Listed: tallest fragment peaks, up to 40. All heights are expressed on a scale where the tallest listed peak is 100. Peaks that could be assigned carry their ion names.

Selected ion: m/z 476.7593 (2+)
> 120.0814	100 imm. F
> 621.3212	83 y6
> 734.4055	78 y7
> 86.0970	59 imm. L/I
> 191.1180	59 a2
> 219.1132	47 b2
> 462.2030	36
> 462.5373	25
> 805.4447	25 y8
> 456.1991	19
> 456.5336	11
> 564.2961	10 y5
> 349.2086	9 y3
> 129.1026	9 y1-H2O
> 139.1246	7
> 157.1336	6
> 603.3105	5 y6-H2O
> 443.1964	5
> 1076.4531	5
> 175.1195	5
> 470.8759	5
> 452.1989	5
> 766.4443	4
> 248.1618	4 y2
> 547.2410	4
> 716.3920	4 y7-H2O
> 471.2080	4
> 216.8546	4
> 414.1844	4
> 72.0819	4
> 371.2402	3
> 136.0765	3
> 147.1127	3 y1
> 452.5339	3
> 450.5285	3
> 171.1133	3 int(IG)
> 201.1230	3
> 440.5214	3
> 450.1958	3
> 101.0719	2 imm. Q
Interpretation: FAIGSQTTK
Chance of being right: 99%
Theoretical neutral mass: 951.5025 Da | Share of listed intensity explained: 74% | Bond coverage: 7 of 8 | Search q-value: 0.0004 | Source protein: PEST proteolytic signal-containing nuclear protein (PCNP, Q8WW12) | Observed mass: 951.504 Da

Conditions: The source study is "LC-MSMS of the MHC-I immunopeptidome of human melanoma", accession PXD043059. The sample derives from Homo sapiens. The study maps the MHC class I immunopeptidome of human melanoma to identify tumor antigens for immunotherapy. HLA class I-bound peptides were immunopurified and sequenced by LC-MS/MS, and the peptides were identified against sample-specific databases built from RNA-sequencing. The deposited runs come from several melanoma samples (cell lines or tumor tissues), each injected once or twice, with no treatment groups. Recorded for this sample: extract: MHC class I immunoprecipitated peptides. Keep in mind that nobody digested this sample with a protease before measuring it. The spectra were recorded on orbitrap.